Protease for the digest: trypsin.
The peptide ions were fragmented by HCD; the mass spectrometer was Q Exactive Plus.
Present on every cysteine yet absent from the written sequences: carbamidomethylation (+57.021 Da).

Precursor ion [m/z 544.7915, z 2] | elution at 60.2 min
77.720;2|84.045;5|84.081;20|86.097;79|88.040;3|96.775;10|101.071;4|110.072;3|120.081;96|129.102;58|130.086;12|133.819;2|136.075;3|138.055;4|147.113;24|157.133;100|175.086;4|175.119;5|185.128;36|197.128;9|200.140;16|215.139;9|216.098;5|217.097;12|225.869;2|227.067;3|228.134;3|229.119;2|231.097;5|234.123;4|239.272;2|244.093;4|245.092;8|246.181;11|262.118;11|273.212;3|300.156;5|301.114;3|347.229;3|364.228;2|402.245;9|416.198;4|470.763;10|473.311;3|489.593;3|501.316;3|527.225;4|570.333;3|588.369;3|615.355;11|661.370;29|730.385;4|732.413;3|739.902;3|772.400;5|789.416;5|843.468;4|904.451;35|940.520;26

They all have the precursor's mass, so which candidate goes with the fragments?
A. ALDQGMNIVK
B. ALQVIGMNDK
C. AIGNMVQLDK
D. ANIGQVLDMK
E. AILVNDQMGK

A
Matched ions (b and y): 8 for A, 3 for B, 3 for C, 1 for D and 3 for E.

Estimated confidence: 0.99
What each peak is:
157.133 → a2
86.097 → imm L/I
129.102 → y1-H2O
185.128 → b2
904.451 → y8
661.370 → y6
147.113 → y1
84.081 → imm K-NH3
200.140 → int. NI-CO
130.086 → y1-NH3
246.181 → y2
300.156 → b3
84.045 → imm Q-NH3
789.416 → y7
216.098 → int. DQ-CO
772.400 → y7-NH3
101.071 → imm Q
244.093 → int. DQ
416.198 → int. GMNI
301.114 → int. DQG
473.311 → y4
88.040 → imm D
228.134 → int. NI
229.119 → int. LD
Likely co-fragmented peptide: FNTEAKPLDNVNIR/3 at m/z 544.29, with y1 175.119, b2 262.118, y3 402.245, y4 501.316, y5 615.355, y6 730.385, y7 843.468, y8 940.520